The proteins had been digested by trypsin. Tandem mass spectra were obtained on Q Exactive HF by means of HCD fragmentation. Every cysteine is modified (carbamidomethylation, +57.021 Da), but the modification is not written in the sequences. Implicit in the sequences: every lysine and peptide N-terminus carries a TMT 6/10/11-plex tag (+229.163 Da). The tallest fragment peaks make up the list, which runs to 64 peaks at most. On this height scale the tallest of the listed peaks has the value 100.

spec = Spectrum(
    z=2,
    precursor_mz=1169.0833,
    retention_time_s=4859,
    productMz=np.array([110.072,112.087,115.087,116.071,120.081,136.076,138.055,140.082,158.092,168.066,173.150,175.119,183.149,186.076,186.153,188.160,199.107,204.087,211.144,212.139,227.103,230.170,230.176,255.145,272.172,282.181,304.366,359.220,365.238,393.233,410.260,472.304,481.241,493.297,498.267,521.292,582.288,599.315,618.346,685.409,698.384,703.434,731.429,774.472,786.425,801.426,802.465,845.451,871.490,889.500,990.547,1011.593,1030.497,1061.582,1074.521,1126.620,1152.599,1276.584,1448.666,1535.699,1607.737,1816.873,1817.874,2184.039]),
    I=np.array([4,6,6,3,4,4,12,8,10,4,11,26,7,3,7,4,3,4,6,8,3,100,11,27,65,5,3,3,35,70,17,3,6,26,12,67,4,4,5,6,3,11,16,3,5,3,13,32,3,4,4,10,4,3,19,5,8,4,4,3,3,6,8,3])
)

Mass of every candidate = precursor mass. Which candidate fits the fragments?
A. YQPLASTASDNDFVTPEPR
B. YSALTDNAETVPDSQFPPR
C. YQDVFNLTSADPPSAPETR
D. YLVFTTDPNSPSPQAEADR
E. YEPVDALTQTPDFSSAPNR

The answer is A.

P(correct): 0.99
Explained peaks:
immonium R-NH3: 112.087
immonium F: 120.081
immonium Y: 136.076
y1-NH3: 158.092
y1: 175.119
internal-PL-CO: 183.149
internal-TP: 199.107
internal-PL: 211.144
internal-PE: 227.103
whole tag: 230.170
y2-NH3: 255.145
y2: 272.172
internal-PLA: 282.181
a1: 365.238
b1: 393.233
y4-NH3: 481.241
a2: 493.297
y4: 498.267
b2: 521.292
y5-NH3: 582.288
y5: 599.315
b3: 618.346
y6: 698.384
a4: 703.434
b4: 731.429
a5: 774.472
b5: 802.465
y7: 845.451
b6-H2O: 871.490
b6: 889.500
b7: 990.547
b8: 1061.582
y9: 1074.521
y11: 1276.584
y13: 1448.666
y14: 1535.699
y17: 1816.873
y17 isotope: 1817.874